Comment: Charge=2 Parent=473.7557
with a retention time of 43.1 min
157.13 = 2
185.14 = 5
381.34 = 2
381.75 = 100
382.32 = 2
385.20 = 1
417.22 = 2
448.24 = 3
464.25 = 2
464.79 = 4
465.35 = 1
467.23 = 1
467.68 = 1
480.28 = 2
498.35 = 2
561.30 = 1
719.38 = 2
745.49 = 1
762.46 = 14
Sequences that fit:
* IAPNASAFR, 90%
PTMs: none
Molecular formula: C42H67N13O12
Calculated monoisotopic mass: 945.5032 Da
Mass error: -6.7 ppm
Intensity explained: 83%
Cleavages seen: 1 of 8
Taxon: Prymnesium parvum
Precursor neutral mass: 945.497 Da
Ion assignments:
185.14: b_2
381.75: y_7++
464.79: prec-H2O++
762.46: y_7

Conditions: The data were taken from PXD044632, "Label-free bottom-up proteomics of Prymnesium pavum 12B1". The analysed material came from Prymnesium parvum. The sample: strain: 12B1; material: lyophilized cell pellet; extract: tryptic peptides (urea/SDS lysate). Enzymatic digestion was performed using trypsin. Peptides were fragmented with CID and the spectra were recorded on Orbitrap Fusion. Fragment m/z values are accurate only to about 0.5.